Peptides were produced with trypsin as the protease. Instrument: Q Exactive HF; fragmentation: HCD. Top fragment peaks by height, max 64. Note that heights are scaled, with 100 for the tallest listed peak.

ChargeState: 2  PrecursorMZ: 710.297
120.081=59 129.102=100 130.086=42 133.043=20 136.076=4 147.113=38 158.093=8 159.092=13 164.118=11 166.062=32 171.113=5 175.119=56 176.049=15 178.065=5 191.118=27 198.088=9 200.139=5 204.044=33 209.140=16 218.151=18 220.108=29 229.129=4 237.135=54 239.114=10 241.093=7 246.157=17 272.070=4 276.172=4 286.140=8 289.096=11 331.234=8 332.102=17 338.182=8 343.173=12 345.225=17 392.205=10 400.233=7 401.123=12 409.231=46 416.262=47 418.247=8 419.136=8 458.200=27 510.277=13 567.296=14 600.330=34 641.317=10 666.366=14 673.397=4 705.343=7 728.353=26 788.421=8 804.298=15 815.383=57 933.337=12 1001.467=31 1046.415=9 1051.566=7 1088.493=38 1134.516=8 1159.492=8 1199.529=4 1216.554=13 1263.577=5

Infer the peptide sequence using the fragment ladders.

The precursor, m/z 710.297 with charge state 2+, has neutral mass 1418.579 Da.

y series, read from the C-terminus, beginning at water plus a proton (19.018):
y1 175.119: +156.101 = R
y3 409.231: +234.112 = a gap, perhaps A + Y, or F + S, or H + P
y4 510.277: +101.046 = T
y5 641.317: +131.040 = M
y6 728.353: +87.036 = S
y7 815.383: +87.030 = S
y8 1001.467: +186.084 = W
y9 1088.493: +87.026 = S
y10 1216.554: +128.061 = Q
From the final y ion to the whole peptide (MH+): 203.03 = C(+57.02) with the terminal +43.01

The b series goes from the N-terminus, and its starting value is a proton (1.007):
b1 204.044: +203.037 = C(+57.02) with the terminal +43.01
b2 332.102: +128.058 = Q
b3 419.136: +87.034 = S

These steps get as far as [Carbamyl]-C[Carbamidomethyl]QSWSSMT<gap 234.112>R, leaving the gaps open.

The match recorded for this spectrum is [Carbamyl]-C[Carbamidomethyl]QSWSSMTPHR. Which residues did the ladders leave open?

234.112 Da is PH, whose residues add up to 234.112.
Total: 1418.582 Da calculated, 1418.579 Da from the precursor.

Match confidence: 0.90
Fragment matches: {"133.043": "imm C(cam)", "158.093": "y1-NH3", "159.092": "imm W", "175.119": "y1", "176.049": "a1", "204.044": "b1", "332.102": "b2", "392.205": "y3-NH3", "401.123": "b3-H2O", "409.231": "y3", "419.136": "b3", "510.277": "y4", "641.317": "y5", "728.353": "y6", "815.383": "y7", "1001.467": "y8", "1088.493": "y9", "1199.529": "y10-NH3", "1216.554": "y10"}